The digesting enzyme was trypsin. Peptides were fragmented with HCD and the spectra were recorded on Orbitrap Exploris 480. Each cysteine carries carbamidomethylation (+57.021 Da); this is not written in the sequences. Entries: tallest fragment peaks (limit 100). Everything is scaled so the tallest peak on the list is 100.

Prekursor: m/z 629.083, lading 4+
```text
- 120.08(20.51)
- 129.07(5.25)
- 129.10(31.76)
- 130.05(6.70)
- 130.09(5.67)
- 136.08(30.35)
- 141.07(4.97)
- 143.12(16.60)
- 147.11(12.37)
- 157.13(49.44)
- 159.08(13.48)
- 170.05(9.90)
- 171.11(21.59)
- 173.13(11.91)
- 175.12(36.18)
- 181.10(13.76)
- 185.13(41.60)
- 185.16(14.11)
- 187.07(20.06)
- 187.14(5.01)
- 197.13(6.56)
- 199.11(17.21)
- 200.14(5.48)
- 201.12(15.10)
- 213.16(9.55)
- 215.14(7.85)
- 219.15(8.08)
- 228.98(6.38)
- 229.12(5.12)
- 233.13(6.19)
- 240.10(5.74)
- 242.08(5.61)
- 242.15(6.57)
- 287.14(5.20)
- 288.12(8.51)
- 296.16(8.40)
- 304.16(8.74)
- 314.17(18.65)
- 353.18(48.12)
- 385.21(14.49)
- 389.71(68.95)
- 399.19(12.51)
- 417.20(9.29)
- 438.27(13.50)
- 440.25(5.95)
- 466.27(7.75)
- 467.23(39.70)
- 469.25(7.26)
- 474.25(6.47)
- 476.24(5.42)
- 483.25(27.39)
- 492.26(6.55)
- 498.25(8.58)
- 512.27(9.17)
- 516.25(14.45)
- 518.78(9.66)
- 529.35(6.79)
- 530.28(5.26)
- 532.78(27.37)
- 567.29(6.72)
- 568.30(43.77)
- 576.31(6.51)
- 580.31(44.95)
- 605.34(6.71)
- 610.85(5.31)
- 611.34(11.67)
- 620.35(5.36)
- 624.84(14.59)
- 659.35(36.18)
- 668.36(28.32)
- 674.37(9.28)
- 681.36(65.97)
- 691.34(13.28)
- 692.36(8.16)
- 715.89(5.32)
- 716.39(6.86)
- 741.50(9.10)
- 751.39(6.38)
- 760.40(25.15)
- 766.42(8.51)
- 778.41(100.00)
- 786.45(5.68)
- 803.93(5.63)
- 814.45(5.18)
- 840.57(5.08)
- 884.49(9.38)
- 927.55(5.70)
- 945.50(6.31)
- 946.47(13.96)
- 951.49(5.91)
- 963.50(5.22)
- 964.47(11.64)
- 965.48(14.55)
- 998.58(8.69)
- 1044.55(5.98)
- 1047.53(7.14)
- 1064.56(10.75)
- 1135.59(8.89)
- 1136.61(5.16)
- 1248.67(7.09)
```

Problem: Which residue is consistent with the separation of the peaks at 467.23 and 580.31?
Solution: That is a gap of 113.08, so it matches leucine or isoleucine (L/I) (residue mass 113.08).

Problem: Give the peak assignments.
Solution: {"175.12": "y1", "304.16": "y2", "467.23": "y3", "580.31": "y4", "681.36": "y5", "778.41": "y6", "389.71": "y6 2+", "964.47": "y8", "185.13": "b2", "314.17": "b3", "385.21": "b4", "965.48": "b9", "483.25": "b9 2+", "1064.56": "b10", "532.78": "b10 2+", "1135.59": "b11", "568.30": "b11 2+", "1248.67": "b12", "624.84": "b12 2+", "668.36": "b13 2+", "803.93": "b16 2+", "287.14": "y2-NH3", "760.40": "y6-H2O", "946.47": "y8-H2O", "296.16": "b3-H2O", "1047.53": "b10-NH3", "659.35": "b13-H2O 2+", "715.89": "b14-H2O 2+", "716.39": "b14-NH3 2+", "766.42": "b15-H2O 2+", "157.13": "a2", "141.07": "int TG-H2O", "143.12": "int VA-CO", "159.08": "int TG", "171.11": "int VA", "173.13": "int IS-CO", "181.10": "int PT-H2O", "187.07": "int GE", "187.14": "int LT-CO", "197.13": "int LT-H2O", "199.11": "int PT", "201.12": "int IS", "215.14": "int LT", "288.12": "int TGE", "492.26": "int PSHVA", "605.34": "int PSHVAI", "136.08": "imm. Y"}

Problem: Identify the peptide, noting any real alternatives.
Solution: ALEAMKPSHVAISLTGEPTLYER (prob. 99%)